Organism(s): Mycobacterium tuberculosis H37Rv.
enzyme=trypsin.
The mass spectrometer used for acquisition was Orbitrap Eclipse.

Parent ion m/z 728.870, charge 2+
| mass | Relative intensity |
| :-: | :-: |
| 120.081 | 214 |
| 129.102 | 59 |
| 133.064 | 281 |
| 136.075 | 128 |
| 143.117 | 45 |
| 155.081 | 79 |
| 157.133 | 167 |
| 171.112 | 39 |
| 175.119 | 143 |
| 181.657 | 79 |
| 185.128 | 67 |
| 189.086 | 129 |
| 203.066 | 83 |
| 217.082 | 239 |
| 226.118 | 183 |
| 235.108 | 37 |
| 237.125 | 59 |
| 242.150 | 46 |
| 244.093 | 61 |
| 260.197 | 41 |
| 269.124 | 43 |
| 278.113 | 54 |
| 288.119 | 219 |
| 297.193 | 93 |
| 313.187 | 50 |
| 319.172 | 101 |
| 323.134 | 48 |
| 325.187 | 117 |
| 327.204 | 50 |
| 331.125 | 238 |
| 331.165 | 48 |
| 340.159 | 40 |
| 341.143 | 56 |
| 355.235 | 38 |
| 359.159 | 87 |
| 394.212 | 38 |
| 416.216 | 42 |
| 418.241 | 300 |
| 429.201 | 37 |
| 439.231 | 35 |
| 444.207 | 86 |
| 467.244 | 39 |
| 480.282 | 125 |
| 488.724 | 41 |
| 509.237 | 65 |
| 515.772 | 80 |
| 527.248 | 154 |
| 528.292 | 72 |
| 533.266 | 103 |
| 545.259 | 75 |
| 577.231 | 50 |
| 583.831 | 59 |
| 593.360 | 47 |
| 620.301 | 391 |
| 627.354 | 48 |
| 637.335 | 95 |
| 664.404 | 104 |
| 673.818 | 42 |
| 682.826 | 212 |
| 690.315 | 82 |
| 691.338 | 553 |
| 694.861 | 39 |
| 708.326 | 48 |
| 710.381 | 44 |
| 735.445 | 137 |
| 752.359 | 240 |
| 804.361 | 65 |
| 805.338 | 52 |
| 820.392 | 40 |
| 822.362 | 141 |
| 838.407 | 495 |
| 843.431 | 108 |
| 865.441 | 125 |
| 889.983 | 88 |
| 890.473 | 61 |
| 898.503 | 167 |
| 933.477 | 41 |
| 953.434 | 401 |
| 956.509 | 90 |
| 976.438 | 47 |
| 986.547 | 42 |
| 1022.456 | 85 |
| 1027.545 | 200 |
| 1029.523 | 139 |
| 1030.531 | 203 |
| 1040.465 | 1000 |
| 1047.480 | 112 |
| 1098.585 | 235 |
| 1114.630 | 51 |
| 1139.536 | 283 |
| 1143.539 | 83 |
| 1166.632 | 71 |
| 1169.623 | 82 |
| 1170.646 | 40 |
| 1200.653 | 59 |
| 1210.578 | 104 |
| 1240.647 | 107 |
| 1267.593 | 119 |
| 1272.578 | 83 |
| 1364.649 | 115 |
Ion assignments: 260.197 y2; 480.282 y4; 593.360 y5; 664.404 y6; 735.445 y7; 898.503 y8; 1027.545 y9; 1098.585 y10; 1169.623 y11; 1240.647 y12; 217.082 b2; 288.119 b3; 359.159 b4; 129.102 y1-H2O; 341.143 b4-H2O; 189.086 a2; 136.075 immonium Y
First choice: SEAAAEYAALGYLK
Assignment confidence: 0.99
Elemental formula: C66H101N15O22; Calculated monoisotopic mass: 1455.7246 Da; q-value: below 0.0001; Protein's organism: Mycobacterium tuberculosis